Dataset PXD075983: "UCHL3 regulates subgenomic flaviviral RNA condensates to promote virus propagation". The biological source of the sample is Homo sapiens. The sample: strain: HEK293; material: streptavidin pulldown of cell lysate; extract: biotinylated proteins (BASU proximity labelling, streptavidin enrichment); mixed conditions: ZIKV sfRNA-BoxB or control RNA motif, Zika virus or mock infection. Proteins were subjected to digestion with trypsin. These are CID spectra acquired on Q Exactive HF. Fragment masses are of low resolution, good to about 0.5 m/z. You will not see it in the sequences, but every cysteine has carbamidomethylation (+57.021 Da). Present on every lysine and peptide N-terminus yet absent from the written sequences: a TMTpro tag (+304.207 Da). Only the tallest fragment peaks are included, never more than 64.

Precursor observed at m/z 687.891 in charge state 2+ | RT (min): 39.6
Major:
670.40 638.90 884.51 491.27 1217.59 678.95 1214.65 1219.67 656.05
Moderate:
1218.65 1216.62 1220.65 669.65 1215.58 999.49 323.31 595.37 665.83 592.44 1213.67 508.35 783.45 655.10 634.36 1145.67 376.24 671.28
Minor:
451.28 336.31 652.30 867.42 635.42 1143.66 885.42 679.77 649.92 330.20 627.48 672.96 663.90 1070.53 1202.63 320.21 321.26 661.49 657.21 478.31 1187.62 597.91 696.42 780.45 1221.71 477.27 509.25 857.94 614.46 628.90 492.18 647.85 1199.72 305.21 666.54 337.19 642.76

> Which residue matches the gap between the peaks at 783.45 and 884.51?
That is a gap of 101.06, so it matches threonine (T) (residue mass 101.05).

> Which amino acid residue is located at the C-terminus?
It is lysine (K).

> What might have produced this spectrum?
1) ADTSTSGK | near certain, 99%

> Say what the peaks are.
{"376.24": "b1", "451.28": "y1", "491.27": "b2", "492.18": "b2 M+1", "508.35": "y2", "509.25": "y2 M+1", "592.44": "b3", "595.37": "y3", "661.49": "b4-H2O", "678.95": "prec-H2O(2+)", "696.42": "y4", "780.45": "b5", "783.45": "y5", "867.42": "b6", "884.51": "y6", "885.42": "y6 M+1", "999.49": "y7"}